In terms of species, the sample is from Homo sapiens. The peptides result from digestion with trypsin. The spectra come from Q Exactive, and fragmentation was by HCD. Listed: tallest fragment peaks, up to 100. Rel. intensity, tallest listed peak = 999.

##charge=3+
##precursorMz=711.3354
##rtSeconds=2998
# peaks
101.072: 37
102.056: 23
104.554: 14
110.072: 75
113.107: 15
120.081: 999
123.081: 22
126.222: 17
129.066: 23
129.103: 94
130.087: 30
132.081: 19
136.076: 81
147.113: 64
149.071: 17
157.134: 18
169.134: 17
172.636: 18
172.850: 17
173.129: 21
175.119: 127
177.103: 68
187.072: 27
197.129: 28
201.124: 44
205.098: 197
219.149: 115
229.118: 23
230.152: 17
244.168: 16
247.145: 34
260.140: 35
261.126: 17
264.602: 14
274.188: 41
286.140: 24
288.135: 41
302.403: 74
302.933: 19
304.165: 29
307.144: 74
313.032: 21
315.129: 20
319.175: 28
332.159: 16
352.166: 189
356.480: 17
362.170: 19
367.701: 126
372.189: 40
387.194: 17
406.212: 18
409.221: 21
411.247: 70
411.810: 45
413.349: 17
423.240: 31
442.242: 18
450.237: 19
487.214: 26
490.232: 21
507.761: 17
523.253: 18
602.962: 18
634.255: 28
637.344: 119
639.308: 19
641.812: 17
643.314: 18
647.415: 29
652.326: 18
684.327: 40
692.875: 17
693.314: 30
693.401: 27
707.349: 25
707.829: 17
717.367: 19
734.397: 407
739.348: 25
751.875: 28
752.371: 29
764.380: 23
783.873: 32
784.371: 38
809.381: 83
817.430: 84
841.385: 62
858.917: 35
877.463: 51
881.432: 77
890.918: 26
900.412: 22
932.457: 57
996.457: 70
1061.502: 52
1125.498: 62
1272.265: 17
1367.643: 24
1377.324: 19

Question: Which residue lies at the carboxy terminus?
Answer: Arginine (R)

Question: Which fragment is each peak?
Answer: 120.081 [imm(F)]; 734.397 [y6]; 205.098 [b2]; 352.166 [b3]; 175.119 [y1]; 367.701 [y6(2+)]; 637.344 [y5]; 219.149 [FV-28 internal]; 817.430 [y7-64]; 809.381 [y13-64(2+)]; 881.432 [y7]; 110.072 [imm(H)]; 996.457 [y8]; 411.247 [y3]; 177.103 [a2]; 1125.498 [y9]; 841.385 [y13(2+)]; 932.457 [y8-64]; 1061.502 [y9-64]; 274.188 [y2]; 372.189 [K[GG]E internal]; 684.327 [y10(2+)]; 784.371 [y12(2+)+i]; 101.072 [imm(Q)]; 858.917 [y14-64(2+)]; 247.145 [FV internal]; 783.873 [y12(2+)]; 752.371 [y12-64(2+)+i]; 304.165 [GFV internal]; 319.175 [y5(2+)]; 634.255 [K[GG]EDM[Oxidation] internal]; 751.875 [y12-64(2+)]; 187.072 [DA internal]; 487.214 [K[GG]ED internal]; 890.918 [y14(2+)]; 739.348 [y11-18(2+)]; 286.140 [VDA internal]; 1367.643 [y10]; 102.056 [imm(E)]; 315.129 [DAQ internal]; 717.367 [y6-17]; 362.170 [FVD internal]; 442.242 [AQK[GG] internal]; 652.326 [y10-64(2+)]

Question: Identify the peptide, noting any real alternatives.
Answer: FGFVDAQK[GG]EDM[Oxidation]PPEHVR
Reliability: very strong

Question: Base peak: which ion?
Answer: The signal at m/z 120.081 is annotated imm(F): the immonium ion of phenylalanine.

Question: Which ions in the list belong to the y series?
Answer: y1, y2, y3, y5, y6, y7, y8, y9, y10, y12, y13 and y14.